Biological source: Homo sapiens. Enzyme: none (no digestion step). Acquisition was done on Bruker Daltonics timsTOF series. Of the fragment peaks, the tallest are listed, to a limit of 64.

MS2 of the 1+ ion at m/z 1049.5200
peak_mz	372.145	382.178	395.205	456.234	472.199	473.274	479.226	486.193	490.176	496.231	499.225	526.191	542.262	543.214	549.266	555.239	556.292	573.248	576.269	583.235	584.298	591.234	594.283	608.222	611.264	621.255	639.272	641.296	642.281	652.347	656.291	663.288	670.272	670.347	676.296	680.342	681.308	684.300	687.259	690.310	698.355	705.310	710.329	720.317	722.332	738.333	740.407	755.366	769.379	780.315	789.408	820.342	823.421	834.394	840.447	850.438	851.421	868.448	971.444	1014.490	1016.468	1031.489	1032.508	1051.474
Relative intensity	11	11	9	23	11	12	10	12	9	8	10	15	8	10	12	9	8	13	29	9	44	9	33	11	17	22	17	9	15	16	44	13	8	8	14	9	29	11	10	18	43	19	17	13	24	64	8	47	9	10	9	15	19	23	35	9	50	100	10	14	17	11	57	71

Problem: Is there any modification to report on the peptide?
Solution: Negative.

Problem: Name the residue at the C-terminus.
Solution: Y, that is, tyrosine.

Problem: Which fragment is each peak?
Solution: y5 (594.283) | y6 (722.332) | b4 (456.234) | b5 (584.298) | b6 (698.355) | b7 (755.366) | b8 (868.448) | y6-NH3 (705.310) | y7-NH3 (820.342) | b6-H2O (680.342) | b6-NH3 (681.308) | b7-NH3 (738.333) | b8-H2O (850.438) | b8-NH3 (851.421) | a6 (670.347) | a8 (840.447) | precursor-H2O (1031.489) | precursor-NH3 (1032.508) | internal DQQ (372.145) | internal DQQN (486.193)

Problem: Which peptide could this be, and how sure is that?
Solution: VIDQQNGLY - 0.99

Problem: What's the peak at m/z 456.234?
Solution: The ion b4 accounts for m/z 456.234: the first 4 residues (VIDQ), charge 1+.